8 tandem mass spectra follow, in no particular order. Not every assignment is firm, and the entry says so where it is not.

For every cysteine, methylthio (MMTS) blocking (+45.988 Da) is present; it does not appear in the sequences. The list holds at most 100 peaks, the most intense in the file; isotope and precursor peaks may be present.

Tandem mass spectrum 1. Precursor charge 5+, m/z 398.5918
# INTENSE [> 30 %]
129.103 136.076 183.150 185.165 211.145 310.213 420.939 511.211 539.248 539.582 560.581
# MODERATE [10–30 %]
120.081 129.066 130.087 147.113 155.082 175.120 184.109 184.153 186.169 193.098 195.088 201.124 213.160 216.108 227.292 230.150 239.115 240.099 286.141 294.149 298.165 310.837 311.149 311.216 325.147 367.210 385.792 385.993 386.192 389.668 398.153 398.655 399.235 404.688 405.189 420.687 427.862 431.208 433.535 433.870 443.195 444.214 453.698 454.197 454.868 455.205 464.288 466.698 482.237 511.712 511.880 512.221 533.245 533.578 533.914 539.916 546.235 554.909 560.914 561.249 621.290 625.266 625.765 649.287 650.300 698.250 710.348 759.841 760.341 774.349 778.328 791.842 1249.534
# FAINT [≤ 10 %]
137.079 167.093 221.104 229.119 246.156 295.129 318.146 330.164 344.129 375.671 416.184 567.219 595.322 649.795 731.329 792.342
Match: PLVPGYHGHEQDIDHM(+15.99)K [95%]
Modifications: oxidation on M16
Monoisotopic mass: 1987.9210 Da
Specificity: one end was not made by the enzyme
Fragment matches: 183.150 a2 | 136.076 imm Y | 211.145 b2 | 129.103 y1-H2O | 560.581 y14 3+ | 310.213 b3 | 444.214 b12 3+ | 147.113 y1 | 294.149 y2 | 385.993 p-CH4SO 5+ isotope | 385.792 p-CH4SO 5+ | 464.288 b5 | 130.087 y1-NH3 | 230.150 y2-CH4SO | 560.914 y14 3+ isotope | 561.249 y14 3+ 2nd isotope | 367.210 y3-CH4SO | 184.109 y3-CH4SO 2+ | 649.287 internal PGYHGH | 431.208 y3 | 760.341 y13-CH4SO 2+ isotope | 482.237 y4-CH4SO | 443.195 y7-NH3 2+ | 759.841 y13-CH4SO 2+ | 546.235 y4 | 184.153 a2 isotope | 774.349 y6 | 791.842 y13 2+ | 298.165 y5-CH4SO 2+ | 454.868 y11 3+ | 455.205 internal PGYH | 386.192 p-CH4SO 5+ 2nd isotope | 710.348 y6-CH4SO | 216.108 y3 2+ | 311.216 b3 isotope | 318.146 internal PGY | 595.322 y5-CH4SO | 330.164 y5 2+ | 137.079 imm Y isotope | 792.342 y13 2+ isotope

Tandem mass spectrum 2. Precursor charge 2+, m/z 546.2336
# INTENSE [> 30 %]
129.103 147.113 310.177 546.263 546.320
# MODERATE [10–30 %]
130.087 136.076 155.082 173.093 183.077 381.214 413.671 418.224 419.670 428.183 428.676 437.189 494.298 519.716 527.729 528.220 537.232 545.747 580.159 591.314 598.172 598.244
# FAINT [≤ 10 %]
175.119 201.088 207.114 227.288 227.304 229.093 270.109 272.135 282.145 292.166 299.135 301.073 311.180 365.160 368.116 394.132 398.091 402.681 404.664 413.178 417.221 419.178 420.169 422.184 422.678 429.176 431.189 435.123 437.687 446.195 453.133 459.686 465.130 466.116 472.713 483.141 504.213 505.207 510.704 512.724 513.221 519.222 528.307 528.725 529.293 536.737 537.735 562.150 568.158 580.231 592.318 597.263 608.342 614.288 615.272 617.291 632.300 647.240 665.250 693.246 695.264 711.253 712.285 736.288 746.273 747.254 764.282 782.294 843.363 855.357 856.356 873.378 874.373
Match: EASGDNLAYK with an aluminium ion in place of three protons (+23.958 Da) (unlocalised) [90%]
Fragment matches: 147.113 y1 | 129.103 y1-H2O | 310.177 y2 | 130.087 y1-NH3 | 136.076 imm Y | 173.093 a2 | 381.214 y3 | 591.314 y5-NH3 | 437.189 y8-H2O 2+ | 580.159 b6-H2O | 494.298 y4 | 537.232 p-H2O 2+ | 598.172 b6 | 183.077 b2-H2O | 201.088 b2 | 711.253 b7 | 437.687 y8-H2O 2+ isotope | 873.378 y8-H2O | 537.735 p-H2O 2+ isotope | 446.195 y8 2+ | 592.318 y5-NH3 isotope | 764.282 b8-H2O | 693.246 b7-H2O | 608.342 y5 | 466.116 b5-H2O | 311.180 y2 isotope | 782.294 b8 | 398.091 internal SGD(+23.96)N | 270.109 b3-H2O | 292.166 y2-H2O | 365.160 y6-H2O 2+ | 402.681 y7 2+

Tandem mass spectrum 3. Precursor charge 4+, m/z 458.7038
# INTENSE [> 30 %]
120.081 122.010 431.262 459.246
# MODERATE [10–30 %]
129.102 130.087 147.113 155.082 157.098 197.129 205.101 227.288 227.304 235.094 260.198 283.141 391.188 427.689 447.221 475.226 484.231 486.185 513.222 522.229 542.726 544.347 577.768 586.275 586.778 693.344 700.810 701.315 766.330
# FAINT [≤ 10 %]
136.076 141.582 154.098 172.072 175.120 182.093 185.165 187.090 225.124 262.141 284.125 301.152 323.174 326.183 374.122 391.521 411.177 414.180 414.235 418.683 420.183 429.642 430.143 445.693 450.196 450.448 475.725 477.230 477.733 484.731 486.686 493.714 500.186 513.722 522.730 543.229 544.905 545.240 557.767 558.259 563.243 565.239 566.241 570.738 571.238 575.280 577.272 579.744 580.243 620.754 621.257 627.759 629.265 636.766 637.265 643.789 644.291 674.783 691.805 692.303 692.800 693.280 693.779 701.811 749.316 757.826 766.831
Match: no reliable match

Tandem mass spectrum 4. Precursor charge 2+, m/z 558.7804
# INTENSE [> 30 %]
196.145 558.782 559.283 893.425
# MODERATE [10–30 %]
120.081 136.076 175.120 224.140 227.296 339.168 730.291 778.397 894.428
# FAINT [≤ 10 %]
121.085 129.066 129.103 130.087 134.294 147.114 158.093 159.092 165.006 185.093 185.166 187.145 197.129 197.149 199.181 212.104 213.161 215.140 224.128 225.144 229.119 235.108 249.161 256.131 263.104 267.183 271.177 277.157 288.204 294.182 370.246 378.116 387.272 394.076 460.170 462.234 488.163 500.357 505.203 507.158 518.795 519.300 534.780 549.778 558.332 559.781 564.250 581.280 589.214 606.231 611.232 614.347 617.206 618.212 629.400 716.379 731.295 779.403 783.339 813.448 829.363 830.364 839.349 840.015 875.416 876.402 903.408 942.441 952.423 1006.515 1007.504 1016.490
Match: no reliable match

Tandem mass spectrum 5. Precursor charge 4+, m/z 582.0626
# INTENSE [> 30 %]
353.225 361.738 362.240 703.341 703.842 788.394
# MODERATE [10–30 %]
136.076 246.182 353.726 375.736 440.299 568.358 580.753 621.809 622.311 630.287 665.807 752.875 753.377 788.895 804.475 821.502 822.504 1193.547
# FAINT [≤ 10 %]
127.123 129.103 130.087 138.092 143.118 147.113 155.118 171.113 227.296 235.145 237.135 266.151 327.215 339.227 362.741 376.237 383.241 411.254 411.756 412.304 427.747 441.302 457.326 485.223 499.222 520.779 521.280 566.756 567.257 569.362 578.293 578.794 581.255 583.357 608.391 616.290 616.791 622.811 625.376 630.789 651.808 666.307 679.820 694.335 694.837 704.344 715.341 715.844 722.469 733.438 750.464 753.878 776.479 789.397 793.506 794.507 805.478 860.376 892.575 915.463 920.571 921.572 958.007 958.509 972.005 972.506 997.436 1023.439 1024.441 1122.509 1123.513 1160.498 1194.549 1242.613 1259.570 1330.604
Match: RLGIQT(-18.01)VAVYSDADRDSLHVK [90%]
Modifications: dehydration on T6
Monoisotopic mass: 2324.2237 Da
Fragment matches: 703.341 y12 2+ | 788.394 y14 2+ | 703.842 y12 2+ isotope | 821.502 b8 | 752.875 y13 2+ | 788.895 y14 2+ isotope | 621.809 y11 2+ | 136.076 imm Y | 440.299 b4 | 753.377 y13 2+ isotope | 246.182 y2 | 622.311 y11 2+ isotope | 568.358 b5 | 804.475 b8-NH3 | 375.736 b7 2+ | 822.504 b8 isotope | 412.304 a4 | 704.344 y12 2+ 2nd isotope | 789.397 y14 2+ 2nd isotope | 147.113 y1 | 520.779 y9 2+ | 920.571 b9 | 143.118 internal LG-CO | 793.506 a8 | 327.215 b3 | 411.254 b8 2+ | 733.438 b7-NH3 | 129.103 y1-H2O | 383.241 y3 | 578.293 y10 2+ | 130.087 y1-NH3 | 750.464 b7 | 521.280 y9 2+ isotope | 753.878 y13 2+ 2nd isotope | 694.335 y12-H2O 2+ | 972.506 b18 2+ isotope | 892.575 a9 | 376.237 b7 2+ isotope | 972.005 b18 2+ | 805.478 b8-NH3 isotope | 441.302 b4 isotope | 237.135 internal HV | 171.113 internal LG | 427.747 y7 2+ | 722.469 a7 | 569.362 b5 isotope | 1242.613 y11 | 794.507 a8 isotope | 622.811 y11 2+ 2nd isotope | 921.572 b9 isotope | 694.837 y12-H2O 2+ isotope | 578.794 y10 2+ isotope | 411.756 b8 2+ isotope | 915.463 b17 2+

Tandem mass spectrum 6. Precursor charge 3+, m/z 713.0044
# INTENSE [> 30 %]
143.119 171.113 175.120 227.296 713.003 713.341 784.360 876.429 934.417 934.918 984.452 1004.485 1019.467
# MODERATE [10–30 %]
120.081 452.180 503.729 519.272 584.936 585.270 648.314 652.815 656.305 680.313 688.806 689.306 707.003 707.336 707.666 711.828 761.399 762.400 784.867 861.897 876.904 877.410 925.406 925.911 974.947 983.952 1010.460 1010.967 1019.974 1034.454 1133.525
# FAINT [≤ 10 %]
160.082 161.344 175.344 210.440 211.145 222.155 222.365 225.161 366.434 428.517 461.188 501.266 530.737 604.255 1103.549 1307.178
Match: VAVDGQPESIVQDIENMVR plus a potassium ion in place of a proton (+37.956 Da), site not determined [90%]
Fragment matches: 713.341 p 3+ isotope | 171.113 b2 | 143.119 a2 | 934.417 y16 2+ | 984.452 y17 2+ isotope | 713.003 p 3+ | 934.918 y16 2+ isotope | 175.120 y1 | 1019.467 y18 2+ | 784.360 y13 2+ | 876.429 y7 | 1004.485 y8 | 876.904 y15 2+ | 877.410 y15 2+ isotope | 761.399 y6 | 983.952 y17 2+ | 1019.974 y18 2+ isotope | 648.314 y5 | 925.406 y16-H2O 2+ | 656.305 y17 3+ | 974.947 y17-H2O 2+ | 1010.460 y18-H2O 2+ | 1034.454 b10 | 519.272 y4 | 784.867 y13 2+ isotope | 707.336 p-H2O 3+ isotope | 707.003 p-H2O 3+ | 1010.967 y18-H2O 2+ isotope | 925.911 y16-H2O 2+ isotope | 707.666 p-H2O 3+ 2nd isotope | 762.400 y6 isotope | 1133.525 b11 | 1103.549 y9

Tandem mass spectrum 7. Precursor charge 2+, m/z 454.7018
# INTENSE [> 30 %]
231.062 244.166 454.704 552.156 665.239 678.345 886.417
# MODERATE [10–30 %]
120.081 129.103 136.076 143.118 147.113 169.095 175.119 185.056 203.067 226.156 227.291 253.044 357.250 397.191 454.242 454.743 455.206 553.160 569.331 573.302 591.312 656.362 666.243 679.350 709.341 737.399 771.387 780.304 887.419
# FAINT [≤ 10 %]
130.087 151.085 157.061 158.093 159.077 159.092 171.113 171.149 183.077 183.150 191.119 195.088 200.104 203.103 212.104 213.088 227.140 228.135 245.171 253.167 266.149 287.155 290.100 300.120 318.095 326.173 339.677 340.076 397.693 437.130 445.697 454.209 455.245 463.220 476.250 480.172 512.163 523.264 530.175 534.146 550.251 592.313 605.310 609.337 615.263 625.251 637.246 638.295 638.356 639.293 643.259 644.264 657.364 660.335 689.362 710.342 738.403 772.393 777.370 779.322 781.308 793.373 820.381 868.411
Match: DDSPDLPK with a sodium ion in place of a proton (+21.982 Da); the site is not settled [90%]
Protein: Albumin (ALB, P02769)
Fragment matches: 552.156 b5 | 454.704 p 2+ | 244.166 y2 | 678.345 y6 | 665.239 b6 | 231.062 b2 | 455.206 p 2+ isotope | 591.312 y5 | 129.103 y1-H2O | 357.250 y3 | 203.067 a2 | 397.191 y7 2+ | 147.113 y1 | 226.156 y2-H2O | 553.160 b5 isotope | 666.243 b6 isotope | 573.302 y5-H2O | 679.350 y6 isotope | 793.373 y7 | 318.095 b3 | 637.246 a6 | 534.146 b5-H2O | 445.697 p-H2O 2+ | 437.130 internal DSPD(+21.98) | 476.250 y4-H2O | 130.087 y1-NH3 | 660.335 y6-H2O | 300.120 internal DSP | 397.693 y7 2+ isotope | 227.140 y2-NH3 | 245.171 y2 isotope | 290.100 a3 | 592.313 y5 isotope | 339.677 y6 2+ | 287.155 y5-H2O 2+

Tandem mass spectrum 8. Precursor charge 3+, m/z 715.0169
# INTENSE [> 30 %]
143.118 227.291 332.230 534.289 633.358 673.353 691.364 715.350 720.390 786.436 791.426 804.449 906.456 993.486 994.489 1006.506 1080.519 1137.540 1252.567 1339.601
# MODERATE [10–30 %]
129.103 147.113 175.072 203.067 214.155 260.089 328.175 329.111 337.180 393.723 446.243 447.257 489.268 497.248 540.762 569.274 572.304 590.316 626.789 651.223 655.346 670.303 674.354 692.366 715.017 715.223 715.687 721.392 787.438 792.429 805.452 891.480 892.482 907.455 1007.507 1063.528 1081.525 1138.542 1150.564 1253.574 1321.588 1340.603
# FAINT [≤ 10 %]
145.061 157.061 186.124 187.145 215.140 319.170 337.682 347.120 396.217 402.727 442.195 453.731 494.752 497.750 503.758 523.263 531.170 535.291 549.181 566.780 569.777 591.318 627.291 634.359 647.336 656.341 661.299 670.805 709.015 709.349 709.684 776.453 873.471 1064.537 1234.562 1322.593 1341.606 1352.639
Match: LDGSRIDVISGSDLETSNIK with an aluminium ion in place of three protons (+23.958 Da); the site is not settled [30%]; LDGSRIDVISGDSLETSNIK with an aluminium ion in place of three protons (+23.958 Da); the site is not settled [10%]; something else [60%]
Fragment matches (first sequence): 691.364 y6 | 993.486 b9 | 673.353 y6-H2O | 804.449 y7 | 1339.601 b13 | 1137.540 b11 | 786.436 y7-H2O | 1080.519 b10 | 715.350 p 3+ isotope | 994.489 b9 isotope | 1006.506 y9 | 692.366 y6 isotope | 337.180 y6-H2O 2+ | 1340.603 b13 isotope | 129.103 y1-H2O | 674.354 y6-H2O isotope | 203.067 internal SD | 805.452 y7 isotope | 715.017 p 3+ | 1138.542 b11 isotope | 670.303 b13 2+ | 260.089 internal DGS | 1063.528 y10 | 569.274 b11 2+ | 1321.588 b13-H2O | 1081.525 b10 isotope | 147.113 y1 | 715.687 p 3+ 2nd isotope | 175.072 internal SD-CO | 497.248 b9 2+ | 787.438 y7-H2O isotope | 1007.507 y9 isotope | 540.762 b10 2+ | 393.723 y7-H2O 2+ | 1150.564 y11 | 569.777 b11 2+ isotope | 1341.606 b13 2nd isotope | 670.805 b13 2+ isotope | 1064.537 y10 isotope | 523.263 y10-H2O 2+ | 402.727 y7 2+ | 494.752 y9-H2O 2+ | 503.758 y9 2+ | 709.349 p-H2O 3+ isotope | 497.750 b9 2+ isotope | 337.682 y6-H2O 2+ isotope | 1322.593 b13-H2O isotope | 347.120 internal SGSD | 709.684 p-H2O 3+ 2nd isotope | 145.061 internal GS | 566.780 y11-H2O 2+ | 661.299 b13-H2O 2+ | 709.015 p-H2O 3+

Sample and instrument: Material from Arabidopsis thaliana was analysed. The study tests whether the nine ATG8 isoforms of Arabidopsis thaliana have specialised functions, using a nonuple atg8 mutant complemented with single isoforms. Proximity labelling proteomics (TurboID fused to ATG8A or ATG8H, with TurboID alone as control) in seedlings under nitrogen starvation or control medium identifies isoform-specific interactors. Experimental condition: strain: Col-0; material: seedlings, 7-day-old; extract: streptavidin pull-down of biotinylated proteins, on-bead trypsin digest. The proteins underwent trypsin digestion. The instrument was Orbitrap Exploris 480, and the fragmentation method was HCD.